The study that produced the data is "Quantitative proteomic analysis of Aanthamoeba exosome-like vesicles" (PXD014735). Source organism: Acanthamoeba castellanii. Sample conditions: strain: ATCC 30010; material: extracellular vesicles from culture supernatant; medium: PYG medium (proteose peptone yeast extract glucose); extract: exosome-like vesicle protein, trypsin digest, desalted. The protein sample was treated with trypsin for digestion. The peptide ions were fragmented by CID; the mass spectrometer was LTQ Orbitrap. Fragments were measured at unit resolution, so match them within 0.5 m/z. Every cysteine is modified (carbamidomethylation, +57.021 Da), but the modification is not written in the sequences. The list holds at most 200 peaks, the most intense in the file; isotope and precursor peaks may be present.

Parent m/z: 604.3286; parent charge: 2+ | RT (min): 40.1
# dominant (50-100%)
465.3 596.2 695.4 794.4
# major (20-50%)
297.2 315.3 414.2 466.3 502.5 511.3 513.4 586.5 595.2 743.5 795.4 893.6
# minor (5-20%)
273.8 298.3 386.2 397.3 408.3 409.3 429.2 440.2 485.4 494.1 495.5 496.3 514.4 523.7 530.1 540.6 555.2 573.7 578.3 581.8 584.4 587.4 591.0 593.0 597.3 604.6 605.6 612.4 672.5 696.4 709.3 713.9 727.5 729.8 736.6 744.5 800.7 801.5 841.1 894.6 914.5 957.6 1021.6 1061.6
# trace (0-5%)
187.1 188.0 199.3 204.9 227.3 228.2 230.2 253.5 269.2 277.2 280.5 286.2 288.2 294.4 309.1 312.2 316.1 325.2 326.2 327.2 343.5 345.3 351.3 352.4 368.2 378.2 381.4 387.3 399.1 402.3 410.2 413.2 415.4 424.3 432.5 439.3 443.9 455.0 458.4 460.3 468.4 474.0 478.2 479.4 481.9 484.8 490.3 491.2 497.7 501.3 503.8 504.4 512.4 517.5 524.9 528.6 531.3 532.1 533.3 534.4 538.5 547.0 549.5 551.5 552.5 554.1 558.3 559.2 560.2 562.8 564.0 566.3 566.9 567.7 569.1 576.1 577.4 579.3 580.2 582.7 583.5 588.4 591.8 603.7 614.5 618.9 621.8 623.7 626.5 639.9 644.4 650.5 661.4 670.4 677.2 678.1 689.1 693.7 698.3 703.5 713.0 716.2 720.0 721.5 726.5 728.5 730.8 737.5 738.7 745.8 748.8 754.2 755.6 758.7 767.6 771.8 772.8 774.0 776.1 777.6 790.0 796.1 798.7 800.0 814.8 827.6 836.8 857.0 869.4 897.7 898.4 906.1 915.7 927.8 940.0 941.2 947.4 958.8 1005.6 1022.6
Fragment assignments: 408.3 [y3 +NFK]; 465.3 [y4 +G]; 596.2 [y5 +M]; 695.4 [y6 +V]; 794.4 [y7 +V]; 893.6 [y8 +V]; 1021.6 [y9 +Q]; 511.3 [y9^2+]; 187.1 [b2 +VS]; 315.3 [b3 +Q]; 414.2 [b4 +V]; 513.4 [b5 +V]; 612.4 [b6 +V]; 743.5 [b7 +M]; 914.5 [b9 +GN]; 1061.6 [b10 +F]; 297.2 [b3-H2O]; 397.3 [b4-NH3]; 386.2 [a4]; 595.2 [parent-H2O^2+]; 415.4 [b4 13C]; 466.3 [y4 13C]; 514.4 [b5 13C]; 597.3 [y5 13C]; 696.4 [y6 13C]; 744.5 [b7 13C]; 795.4 [y7 13C]; 894.6 [y8 13C]; 915.7 [b9 13C]; 1022.6 [y9 13C]
Sequence: VSQVVVMGNFK, confident
PTMs: none
Elemental formula: C54H90N14O15S
Calculated monoisotopic mass: 1206.6431 Da
Intensity explained: 54%
Protein match: Uncharacterized protein (ACA1_112970, L8H453)
Location: 245-255